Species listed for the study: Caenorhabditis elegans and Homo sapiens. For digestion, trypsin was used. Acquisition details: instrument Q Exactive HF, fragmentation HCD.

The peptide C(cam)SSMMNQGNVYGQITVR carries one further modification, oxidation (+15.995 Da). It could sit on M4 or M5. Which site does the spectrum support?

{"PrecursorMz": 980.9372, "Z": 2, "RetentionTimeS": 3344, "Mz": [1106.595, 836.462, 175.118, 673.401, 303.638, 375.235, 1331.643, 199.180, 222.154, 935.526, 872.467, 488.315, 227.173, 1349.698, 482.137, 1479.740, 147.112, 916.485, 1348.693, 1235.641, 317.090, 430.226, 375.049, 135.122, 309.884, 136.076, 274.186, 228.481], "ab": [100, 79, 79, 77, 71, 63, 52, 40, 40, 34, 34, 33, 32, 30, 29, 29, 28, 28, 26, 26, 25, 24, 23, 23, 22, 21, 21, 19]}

It sits on M4: C(cam)SSM(ox)MNQGNVYGQITVR. b4 at 482.137 and y13 at 1479.740 will fit M4 but will not fit M5.

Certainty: secure
Annotated peaks:
175.118  y1
274.186  y2
375.235  y3
488.315  y4
673.401  y6
836.462  y7
935.526  y8
1106.595  y10
1348.693  y12
1479.740  y13
482.137  b4
317.090  b3-H2O
136.076  imm. Y
1349.698  y12 isotope